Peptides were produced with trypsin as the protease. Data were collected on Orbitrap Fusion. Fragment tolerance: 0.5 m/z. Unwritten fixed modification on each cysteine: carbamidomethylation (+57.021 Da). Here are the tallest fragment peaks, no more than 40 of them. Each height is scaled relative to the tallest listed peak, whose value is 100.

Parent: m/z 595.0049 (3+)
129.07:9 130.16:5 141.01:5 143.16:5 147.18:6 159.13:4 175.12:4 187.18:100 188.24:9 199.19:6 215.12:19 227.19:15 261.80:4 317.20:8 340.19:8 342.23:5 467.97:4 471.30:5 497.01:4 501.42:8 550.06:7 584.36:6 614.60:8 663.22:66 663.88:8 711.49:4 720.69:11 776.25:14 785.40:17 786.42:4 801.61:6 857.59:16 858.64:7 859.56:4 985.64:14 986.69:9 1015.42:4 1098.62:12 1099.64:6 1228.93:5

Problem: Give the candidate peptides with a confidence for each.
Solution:
#1 TIEDPEIKGWLALGIK (99%)

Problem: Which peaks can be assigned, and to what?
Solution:
m/z 129.07: y1-H2O
m/z 147.18: y1
m/z 159.13: W immonium
m/z 187.18: a2
m/z 215.12: b2
m/z 317.20: y3
m/z 501.42: y5
m/z 550.06: y10^2+
m/z 663.22: y12^2+
m/z 711.49: y13-H2O^2+
m/z 720.69: y13^2+
m/z 776.25: y14-H2O^2+
m/z 785.40: y14^2+
m/z 857.59: y8
m/z 858.64: y8 isotope
m/z 985.64: y9
m/z 986.69: y9 isotope
m/z 1098.62: y10
m/z 1099.64: y10 isotope